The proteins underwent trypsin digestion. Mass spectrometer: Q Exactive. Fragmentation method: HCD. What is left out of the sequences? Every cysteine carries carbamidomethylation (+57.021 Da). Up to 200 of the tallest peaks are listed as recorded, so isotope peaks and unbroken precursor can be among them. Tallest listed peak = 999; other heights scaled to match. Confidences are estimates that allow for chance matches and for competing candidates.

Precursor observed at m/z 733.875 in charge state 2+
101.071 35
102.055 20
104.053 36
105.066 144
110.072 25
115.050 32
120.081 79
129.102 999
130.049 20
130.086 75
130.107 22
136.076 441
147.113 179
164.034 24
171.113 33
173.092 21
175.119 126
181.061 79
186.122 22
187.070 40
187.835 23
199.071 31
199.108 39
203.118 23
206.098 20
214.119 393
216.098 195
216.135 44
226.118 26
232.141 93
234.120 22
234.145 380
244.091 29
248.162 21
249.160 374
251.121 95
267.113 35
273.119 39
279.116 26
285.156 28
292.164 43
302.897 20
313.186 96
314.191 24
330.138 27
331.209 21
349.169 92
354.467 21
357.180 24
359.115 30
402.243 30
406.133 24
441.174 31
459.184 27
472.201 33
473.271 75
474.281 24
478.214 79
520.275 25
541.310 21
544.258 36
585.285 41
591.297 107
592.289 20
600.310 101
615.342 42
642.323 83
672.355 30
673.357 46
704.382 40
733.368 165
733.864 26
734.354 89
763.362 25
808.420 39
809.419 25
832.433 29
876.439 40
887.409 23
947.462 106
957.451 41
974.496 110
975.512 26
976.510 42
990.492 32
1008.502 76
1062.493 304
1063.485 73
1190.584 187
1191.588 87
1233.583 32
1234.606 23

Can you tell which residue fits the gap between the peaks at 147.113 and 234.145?
The separation is 87.032, consistent with serine (S) at residue mass 87.032.

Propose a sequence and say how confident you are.
LYKDDQLLEDSK
Confidence: 0.99

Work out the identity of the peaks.
147.113 = y(1) +K; 234.145 = y(2) +S; 349.169 = y(3) +D; 478.214 = y(4) +E; 591.297 = y(5) +L; 704.382 = y(6) +L; 832.433 = y(7) +Q; 947.462 = y(8) +D; 1062.493 = y(9) +D; 1190.584 = y(10) +K; 520.275 = b(4); 763.362 = b(6) +DQ; 876.439 = b(7) +L; 1233.583 = b(10) +LED; 129.102 = y(1)-H2O; 130.086 = y(1)-NH3; 216.135 = y(2)-H2O; 249.160 = a(2); 472.201 = int. DDQL; 101.071 = Imm-Q; 102.055 = Imm-E; 136.076 = Imm-Y; 130.107 = y(1)-H2O iso1; 1191.588 = y(10) iso1